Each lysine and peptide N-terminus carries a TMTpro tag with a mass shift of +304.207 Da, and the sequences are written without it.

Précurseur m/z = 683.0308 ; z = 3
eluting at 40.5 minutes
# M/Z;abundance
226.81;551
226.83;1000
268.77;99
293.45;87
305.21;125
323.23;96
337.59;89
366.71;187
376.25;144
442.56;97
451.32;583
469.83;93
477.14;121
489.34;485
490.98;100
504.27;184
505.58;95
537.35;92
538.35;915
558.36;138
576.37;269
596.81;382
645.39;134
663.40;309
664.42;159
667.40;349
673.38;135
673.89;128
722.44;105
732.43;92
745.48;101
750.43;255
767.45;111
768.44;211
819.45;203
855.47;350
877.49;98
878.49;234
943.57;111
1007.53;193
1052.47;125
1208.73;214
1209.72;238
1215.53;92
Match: AISSSQENASTESK [99%]
Mods: only the fixed ones
Chemical formula: C72[13C]14H145N19[15N]4O33
Precursor error: -1.0 ppm
Matched intensity: 50%
Bonds covered: 12 of 13
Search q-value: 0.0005
Measured neutral mass: 2046.071 Da
Order not fixed by the main ion series: N8-A9
Peak labels: y2 at 538.35; y1 at 451.32; b2 at 489.34; y5 at 855.47; y3 at 667.40; b4 at 663.40; b3 at 576.37; b5 at 750.43; b6 at 878.49; y4 at 768.44; b7 at 1007.53; b1 at 376.25; b3-H2O at 558.36; b4-H2O at 645.39; whole tag at 305.21; a5 at 722.44; b5-H2O at 732.43

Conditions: Digestion was done with trypsin. What were the spectra measured on? Orbitrap Fusion Lumos.